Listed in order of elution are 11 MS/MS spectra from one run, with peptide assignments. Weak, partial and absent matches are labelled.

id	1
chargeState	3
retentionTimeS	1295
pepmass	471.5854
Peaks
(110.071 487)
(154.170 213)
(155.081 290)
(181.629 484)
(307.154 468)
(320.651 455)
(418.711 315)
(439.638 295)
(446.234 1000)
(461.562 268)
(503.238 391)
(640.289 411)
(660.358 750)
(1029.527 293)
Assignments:
446.234 y4
660.358 y6
110.071 immonium H
320.651 b5++
640.289 b5
503.238 b4
418.711 b7-H2O++
Candidate: HHIDHITIPSSR, probability 90%

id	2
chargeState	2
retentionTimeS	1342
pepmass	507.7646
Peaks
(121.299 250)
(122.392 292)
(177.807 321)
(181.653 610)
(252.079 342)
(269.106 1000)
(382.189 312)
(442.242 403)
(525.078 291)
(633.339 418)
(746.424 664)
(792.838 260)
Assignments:
269.106 b2
746.424 y7
633.339 y6
442.242 y8++
382.189 b3
Candidate: MHIAQGVMK, probability 90%

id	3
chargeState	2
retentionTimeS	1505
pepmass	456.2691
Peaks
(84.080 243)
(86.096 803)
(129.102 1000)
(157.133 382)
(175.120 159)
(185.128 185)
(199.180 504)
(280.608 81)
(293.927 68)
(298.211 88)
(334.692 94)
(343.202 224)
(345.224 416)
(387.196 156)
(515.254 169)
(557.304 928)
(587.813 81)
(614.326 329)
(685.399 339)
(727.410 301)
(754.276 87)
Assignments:
86.096 immonium L/I
157.133 a2
614.326 y5
727.410 y6
185.128 b2
515.254 y4
175.120 y1
387.196 y3
298.211 b3
Candidate: AIIVQPDR, probability 99%

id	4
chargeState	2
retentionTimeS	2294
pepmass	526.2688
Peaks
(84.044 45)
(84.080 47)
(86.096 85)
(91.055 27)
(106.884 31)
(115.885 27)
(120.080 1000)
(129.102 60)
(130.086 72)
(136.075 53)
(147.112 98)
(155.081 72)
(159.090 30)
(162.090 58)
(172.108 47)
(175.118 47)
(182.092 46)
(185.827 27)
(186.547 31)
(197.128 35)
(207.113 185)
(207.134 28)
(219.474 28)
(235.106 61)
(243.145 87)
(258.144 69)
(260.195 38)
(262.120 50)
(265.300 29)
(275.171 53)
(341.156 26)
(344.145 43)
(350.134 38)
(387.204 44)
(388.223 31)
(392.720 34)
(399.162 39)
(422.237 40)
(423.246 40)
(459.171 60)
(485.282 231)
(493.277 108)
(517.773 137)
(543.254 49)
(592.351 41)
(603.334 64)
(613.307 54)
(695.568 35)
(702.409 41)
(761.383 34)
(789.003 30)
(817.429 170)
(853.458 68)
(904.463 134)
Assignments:
120.080 immonium F
207.113 a2
817.429 y7
904.463 y8
147.112 y1
86.096 immonium L/I
130.086 y1-NH3
603.334 y5
235.106 b2
459.171 DVDE internal
129.102 y1-H2O
84.080 immonium K-NH3
84.044 immonium E-H2O
344.145 VDE internal
702.409 y6
260.195 y2
350.134 b3
Candidate: FSDVDEVIK, probability 99%

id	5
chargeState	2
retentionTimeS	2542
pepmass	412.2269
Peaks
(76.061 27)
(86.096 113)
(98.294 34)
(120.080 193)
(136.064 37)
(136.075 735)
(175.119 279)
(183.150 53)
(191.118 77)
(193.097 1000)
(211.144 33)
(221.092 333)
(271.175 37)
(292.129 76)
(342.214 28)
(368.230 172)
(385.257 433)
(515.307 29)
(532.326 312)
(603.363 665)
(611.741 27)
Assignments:
193.097 a2
136.075 immonium Y
603.363 y5
385.257 y3
221.092 b2
532.326 y4
175.119 y1
120.080 immonium F
368.230 y3-NH3
86.096 immonium L/I
292.129 b3
183.150 PL-CO internal
271.175 y2-NH3
211.144 PL internal
Candidate: GYAFPLR, probability 99%

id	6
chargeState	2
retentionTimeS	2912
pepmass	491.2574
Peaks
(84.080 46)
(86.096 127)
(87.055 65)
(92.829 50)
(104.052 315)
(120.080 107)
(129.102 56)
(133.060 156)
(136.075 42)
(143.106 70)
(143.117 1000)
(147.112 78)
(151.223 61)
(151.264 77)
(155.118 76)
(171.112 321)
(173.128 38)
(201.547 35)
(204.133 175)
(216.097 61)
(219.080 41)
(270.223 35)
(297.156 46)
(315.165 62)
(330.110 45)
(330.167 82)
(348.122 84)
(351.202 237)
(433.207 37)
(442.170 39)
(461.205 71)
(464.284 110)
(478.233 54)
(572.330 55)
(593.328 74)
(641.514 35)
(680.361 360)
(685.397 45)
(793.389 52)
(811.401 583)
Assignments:
143.117 a2
811.401 y7
680.361 y6
171.112 b2
104.052 immonium M
351.202 y3
204.133 y2
86.096 immonium L/I
464.284 y4
120.080 immonium F
348.122 MSE internal
330.167 SEL internal
147.112 y1
593.328 y5
461.205 MSEL internal
129.102 y1-H2O
793.389 y7-H2O
84.080 immonium K-NH3
330.110 MSE-H2O internal
219.080 MS internal
Candidate: AVMSELFGK, probability 99%

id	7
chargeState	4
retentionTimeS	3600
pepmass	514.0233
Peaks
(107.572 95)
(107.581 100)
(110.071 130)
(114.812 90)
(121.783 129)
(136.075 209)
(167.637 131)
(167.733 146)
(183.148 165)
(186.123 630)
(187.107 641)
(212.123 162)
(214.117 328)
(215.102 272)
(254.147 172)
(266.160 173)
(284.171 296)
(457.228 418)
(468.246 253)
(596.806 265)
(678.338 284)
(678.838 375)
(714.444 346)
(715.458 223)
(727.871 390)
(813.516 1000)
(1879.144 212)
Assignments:
187.107 a2
727.871 y12++
678.838 y11++ isotope
284.171 y2
678.338 y11++
215.102 b2
596.806 y10++
468.246 b5-H2O
136.075 immonium Y
266.160 y2-H2O
110.071 immonium H
Candidate: DVVATIVYEIRPNPSDHK, probability 90%

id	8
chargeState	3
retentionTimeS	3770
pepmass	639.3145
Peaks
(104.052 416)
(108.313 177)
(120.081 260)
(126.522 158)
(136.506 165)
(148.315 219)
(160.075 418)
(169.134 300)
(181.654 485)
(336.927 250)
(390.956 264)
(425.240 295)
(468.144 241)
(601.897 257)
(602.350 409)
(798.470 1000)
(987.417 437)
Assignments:
798.470 y7
987.417 b9
104.052 immonium M
602.350 y5
425.240 PVVE internal
Candidate: WPTAPSSMEMPVVEVQK, probability 60%

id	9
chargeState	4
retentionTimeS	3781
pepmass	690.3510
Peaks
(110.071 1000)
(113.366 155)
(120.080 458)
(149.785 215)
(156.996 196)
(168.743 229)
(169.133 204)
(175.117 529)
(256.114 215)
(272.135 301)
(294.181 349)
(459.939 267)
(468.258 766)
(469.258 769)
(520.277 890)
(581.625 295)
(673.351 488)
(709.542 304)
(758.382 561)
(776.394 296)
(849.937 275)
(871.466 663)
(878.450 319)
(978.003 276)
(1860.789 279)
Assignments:
110.071 immonium H
520.277 y4
871.466 b7
758.382 b6
120.080 immonium F
294.181 y2
878.450 b15++
978.003 b17++
849.937 b14++
Candidate: RMEIVELPSHPYFVGAQFHPEFK, probability 90%

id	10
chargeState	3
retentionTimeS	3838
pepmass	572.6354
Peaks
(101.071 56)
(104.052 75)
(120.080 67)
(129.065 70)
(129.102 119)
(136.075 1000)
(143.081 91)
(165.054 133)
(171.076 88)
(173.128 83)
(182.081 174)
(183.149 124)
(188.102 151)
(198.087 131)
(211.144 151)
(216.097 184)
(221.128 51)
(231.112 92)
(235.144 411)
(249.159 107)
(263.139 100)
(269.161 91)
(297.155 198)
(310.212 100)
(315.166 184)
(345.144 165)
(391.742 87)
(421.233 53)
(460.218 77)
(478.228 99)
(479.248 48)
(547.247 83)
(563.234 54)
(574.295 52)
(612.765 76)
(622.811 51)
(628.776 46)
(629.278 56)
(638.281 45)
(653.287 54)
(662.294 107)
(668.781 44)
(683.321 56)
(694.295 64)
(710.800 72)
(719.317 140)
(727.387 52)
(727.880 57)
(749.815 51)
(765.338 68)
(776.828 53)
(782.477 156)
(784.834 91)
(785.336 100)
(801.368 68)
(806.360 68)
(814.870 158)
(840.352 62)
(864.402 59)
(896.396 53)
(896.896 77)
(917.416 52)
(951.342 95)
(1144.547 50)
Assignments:
136.075 immonium Y
235.144 a2
297.155 VQS-H2O internal
315.166 VQS internal
129.102 y1-H2O
310.212 VPL internal
263.139 b2
120.080 immonium F
683.321 y5
101.071 immonium Q
421.233 y3
917.416 y7
727.387 y12++
1144.547 y9
Candidate: YVPLVVQSFFDHHK, probability 90%

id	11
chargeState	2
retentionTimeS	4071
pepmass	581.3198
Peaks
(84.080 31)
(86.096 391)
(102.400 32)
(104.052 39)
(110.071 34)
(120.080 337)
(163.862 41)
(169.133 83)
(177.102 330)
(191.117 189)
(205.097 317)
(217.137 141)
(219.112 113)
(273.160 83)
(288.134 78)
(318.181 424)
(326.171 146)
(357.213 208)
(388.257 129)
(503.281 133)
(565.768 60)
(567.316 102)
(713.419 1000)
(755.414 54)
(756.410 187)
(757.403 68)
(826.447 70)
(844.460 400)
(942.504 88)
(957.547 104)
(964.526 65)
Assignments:
713.419 y7
318.181 b3
844.460 y8
86.096 immonium L/I
120.080 immonium F
177.102 a2
205.097 b2
357.213 y7++
326.171 PLD internal
503.281 y5
388.257 y4
957.547 y9
567.316 PLDLGA internal
826.447 y8-H2O
104.052 immonium M
84.080 immonium K-NH3
Candidate: GFIMPLDLGAK, probability 99%

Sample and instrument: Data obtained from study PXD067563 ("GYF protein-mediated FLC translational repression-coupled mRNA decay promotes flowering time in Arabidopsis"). The sample was obtained from Arabidopsis thaliana. GFP-Trap immunoprecipitation followed by mass spectrometry was used to identify proteins interacting with the GYF1 protein, which regulates FLC mRNA decay and translation and thereby flowering time in Arabidopsis. One-week-old gyf-1 seedlings complemented with pGYF1-GYF1-GFP were compared with wild-type seedlings lacking the GFP fusion, which served as a background control. Seedling protein extract pulled down with GFP-Trap agarose, on-bead trypsin digestion, C18 ZipTip desalting, LC-MS/MS on Orbitrap Eclipse. Experimental condition: material: seedlings; time: 1 week old; genotype: wild type; treatment: GFP-Trap pull-down; extract: GFP-Trap immunoprecipitate, on-bead digest. The peptides come from proteins digested with trypsin. Data were collected with HCD fragmentation on Orbitrap Eclipse.